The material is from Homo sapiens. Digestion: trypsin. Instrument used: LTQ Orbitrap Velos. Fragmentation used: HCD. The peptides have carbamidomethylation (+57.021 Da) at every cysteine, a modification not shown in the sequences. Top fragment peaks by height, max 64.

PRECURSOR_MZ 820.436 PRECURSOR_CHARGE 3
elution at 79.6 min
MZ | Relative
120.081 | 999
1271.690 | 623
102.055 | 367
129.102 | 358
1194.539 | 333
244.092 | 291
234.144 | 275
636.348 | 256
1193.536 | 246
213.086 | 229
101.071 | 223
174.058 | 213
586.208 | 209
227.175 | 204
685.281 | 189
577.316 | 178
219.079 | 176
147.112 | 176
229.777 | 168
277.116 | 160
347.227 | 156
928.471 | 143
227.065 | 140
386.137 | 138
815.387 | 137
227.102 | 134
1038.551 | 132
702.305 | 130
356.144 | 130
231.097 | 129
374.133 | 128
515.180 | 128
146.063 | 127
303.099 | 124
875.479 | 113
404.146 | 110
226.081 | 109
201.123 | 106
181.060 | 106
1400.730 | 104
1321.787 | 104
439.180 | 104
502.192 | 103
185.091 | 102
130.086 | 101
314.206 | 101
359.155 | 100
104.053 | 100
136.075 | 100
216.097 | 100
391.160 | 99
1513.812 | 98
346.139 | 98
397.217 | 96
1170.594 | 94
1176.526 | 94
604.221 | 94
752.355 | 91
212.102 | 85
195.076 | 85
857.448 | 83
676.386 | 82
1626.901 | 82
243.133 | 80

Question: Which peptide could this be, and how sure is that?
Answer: QDFETVLLLEPGNKQAVTELSK, probability 0.99

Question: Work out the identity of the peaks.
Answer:
m/z 147.112: y1
m/z 234.144: y2
m/z 347.227: y3
m/z 577.316: y5
m/z 676.386: y6
m/z 875.479: y8
m/z 1271.690: y12
m/z 636.348: y12++
m/z 1400.730: y13
m/z 1513.812: y14
m/z 1626.901: y15
m/z 244.092: b2
m/z 391.160: b3
m/z 129.102: y1-H2O
m/z 130.086: y1-NH3
m/z 226.081: b2-H2O
m/z 227.065: b2-NH3
m/z 374.133: b3-NH3
m/z 502.192: b4-H2O
m/z 604.221: b5-NH3
m/z 702.305: b6-H2O
m/z 815.387: b7-H2O
m/z 928.471: b8-H2O
m/z 1170.594: b10-H2O
m/z 101.071: a1
m/z 216.097: a2
m/z 201.123: internal TV
m/z 213.086: internal ET-H2O
m/z 227.102: internal EP
m/z 227.175: internal LL
m/z 231.097: internal ET
m/z 243.133: internal LE
m/z 277.116: internal FE
m/z 314.206: internal TVL
m/z 397.217: internal PGNK
m/z 102.055: imm(E)
m/z 120.081: imm(F)

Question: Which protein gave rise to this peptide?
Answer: RNA polymerase II-associated protein 3 (RPAP3, Q9H6T3), residues 371 to 392.

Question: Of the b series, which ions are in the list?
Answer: b2 and b3.